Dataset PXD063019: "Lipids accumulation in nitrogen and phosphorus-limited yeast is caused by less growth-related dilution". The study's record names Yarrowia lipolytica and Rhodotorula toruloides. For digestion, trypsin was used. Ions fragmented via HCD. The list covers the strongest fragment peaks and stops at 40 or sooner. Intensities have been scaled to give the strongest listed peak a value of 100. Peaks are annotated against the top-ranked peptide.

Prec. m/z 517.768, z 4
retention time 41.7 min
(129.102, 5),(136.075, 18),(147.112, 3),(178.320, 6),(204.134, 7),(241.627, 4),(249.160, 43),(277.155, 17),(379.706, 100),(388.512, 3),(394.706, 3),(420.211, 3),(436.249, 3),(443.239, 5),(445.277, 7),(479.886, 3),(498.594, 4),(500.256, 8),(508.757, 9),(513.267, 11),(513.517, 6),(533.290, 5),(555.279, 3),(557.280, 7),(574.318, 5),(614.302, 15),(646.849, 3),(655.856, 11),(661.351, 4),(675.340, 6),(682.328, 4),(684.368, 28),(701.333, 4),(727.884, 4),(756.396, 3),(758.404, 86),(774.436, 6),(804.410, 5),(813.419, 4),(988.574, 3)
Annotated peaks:
147.112  y1+ +K
204.134  y2+ +G
445.277  y5+ +GAL
574.318  y6+ +E
774.436  y8+ +SL
988.574  y10+ +TL
655.856  y14++
684.368  y15++ +G
727.884  y16++ +S
756.396  y17++ +G
813.419  y19++ +GG
443.239  b4+
500.256  b5+ +G
557.280  b6+ +G
614.302  b7+ +G
701.333  b8+ +S
129.102  y1-H2O+
646.849  y14-H2O++
804.410  y19-H2O++
241.627  b5-H2O++
682.328  b16-H2O++
513.267  prec-H2O++++
513.517  prec-NH3++++
Assignment: RNATGGGSGGAGHTLSLEGALGK 0.98
Share of listed intensity explained: 34%; Bonds covered: 12 of 22; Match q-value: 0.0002; From protein: BY PROTMAP: gi|472587392|gb|EMS24891.1| DNA topoisomerase 2-associated protein PAT1 [Rhodosporidium toruloides NP11] gi|647401322|emb|CDR47487.1| RHTO0S14e04192g1_1 [Rhodosporidium toruloides] (FGENESH: predicted gene_2.669, A0A0K3C7F9); Neutral mass: 2067.043 Da; Residues whose order the peaks leave open: R1-T4, G10-H13, T14-L15, S16-L17, G19-L21